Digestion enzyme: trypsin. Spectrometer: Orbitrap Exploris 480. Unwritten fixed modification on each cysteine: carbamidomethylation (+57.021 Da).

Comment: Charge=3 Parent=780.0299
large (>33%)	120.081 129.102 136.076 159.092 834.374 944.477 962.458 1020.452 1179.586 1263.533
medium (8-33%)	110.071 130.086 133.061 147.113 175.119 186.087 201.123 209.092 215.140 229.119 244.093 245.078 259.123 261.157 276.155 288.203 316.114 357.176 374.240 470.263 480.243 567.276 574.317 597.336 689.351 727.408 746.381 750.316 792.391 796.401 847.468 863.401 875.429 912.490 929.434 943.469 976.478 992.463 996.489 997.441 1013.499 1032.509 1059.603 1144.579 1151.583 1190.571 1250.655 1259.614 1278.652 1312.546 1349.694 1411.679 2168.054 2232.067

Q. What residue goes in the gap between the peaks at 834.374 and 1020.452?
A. Observed difference: 186.078. Matching residue: tryptophan (W). Residue mass: 186.079.

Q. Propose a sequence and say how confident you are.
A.
- YRAPGSSDWQDISWDEAINK: 99%

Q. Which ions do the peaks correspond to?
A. y1 at 147.113, y2 at 261.157, y3 at 374.240, y5 at 574.317, y6 at 689.351, y7 at 875.429, y8 at 962.458, y10 at 1190.571, b8 at 834.374, b9 at 1020.452, b11 at 1263.533, y1-H2O at 129.102, y1-NH3 at 130.086, a9 at 992.463, internal DEA at 316.114, internal QDI at 357.176, Y immonium at 136.076, W immonium at 159.092

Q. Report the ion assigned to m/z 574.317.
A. The ion observed at m/z 574.317 is y5. It represents the last 5 residues (EAINK), charge 1+.

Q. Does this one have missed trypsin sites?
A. 1 missed, following R2.

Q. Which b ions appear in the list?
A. b8, b9 and b11.

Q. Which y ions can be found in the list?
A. y1, y2, y3, y5, y6, y7, y8 and y10.